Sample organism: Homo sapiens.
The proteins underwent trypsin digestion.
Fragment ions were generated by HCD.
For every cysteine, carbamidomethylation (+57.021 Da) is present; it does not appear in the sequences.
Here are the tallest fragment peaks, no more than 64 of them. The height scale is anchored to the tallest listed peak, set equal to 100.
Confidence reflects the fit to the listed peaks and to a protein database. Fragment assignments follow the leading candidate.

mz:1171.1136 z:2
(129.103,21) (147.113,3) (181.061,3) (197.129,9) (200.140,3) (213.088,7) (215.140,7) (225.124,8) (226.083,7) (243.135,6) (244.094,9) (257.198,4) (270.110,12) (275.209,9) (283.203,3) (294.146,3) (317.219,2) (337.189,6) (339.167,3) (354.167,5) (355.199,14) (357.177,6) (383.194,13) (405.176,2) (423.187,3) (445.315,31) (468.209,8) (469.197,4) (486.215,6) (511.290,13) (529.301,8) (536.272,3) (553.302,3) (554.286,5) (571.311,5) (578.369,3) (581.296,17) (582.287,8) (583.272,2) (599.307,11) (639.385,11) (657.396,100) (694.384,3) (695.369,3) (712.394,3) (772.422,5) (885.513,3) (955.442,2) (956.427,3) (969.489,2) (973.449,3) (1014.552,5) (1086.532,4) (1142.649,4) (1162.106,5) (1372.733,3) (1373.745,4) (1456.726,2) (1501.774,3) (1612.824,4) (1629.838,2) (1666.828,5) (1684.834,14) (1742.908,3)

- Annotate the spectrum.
  y1: 147.113
y2: 275.209
y4: 445.315
y6: 657.396
y7: 772.422
y8: 885.513
y9: 1014.552
y10: 1142.649
y12: 1372.733
y13: 1501.774
y14: 1629.838
y15: 1742.908
b2: 243.135
b4: 486.215
b5: 599.307
b6: 712.394
b8: 969.489
b12: 1456.726
b14: 1684.834
y1-H2O: 129.103
y2-H2O: 257.198
y6-H2O: 639.385
y14-NH3: 1612.824
b2-H2O: 225.124
b3-H2O: 354.167
b4-H2O: 468.209
b4-NH3: 469.197
b5-H2O: 581.296
b5-NH3: 582.287
b6-H2O: 694.384
b6-NH3: 695.369
b14-H2O: 1666.828
a2: 215.140
a5: 571.311
precursor-H2O(2+): 1162.106
int DP: 213.088
int EN-H2O: 226.083
int EN: 244.094
int PDG: 270.110
int LEN-H2O: 339.167
int LEN: 357.177
int PDGL: 383.194
int PDGLK: 511.290
y12+i: 1373.745

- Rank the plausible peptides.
  ELENIIQETEKELDPDGLKK
Probability: 99%
Next best: none

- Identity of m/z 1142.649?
  That's y10 at m/z 1142.649, in other words the last 10 residues (KELDPDGLKK), charge 1+.

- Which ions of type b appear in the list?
  b2, b4, b5, b6, b8, b12 and b14.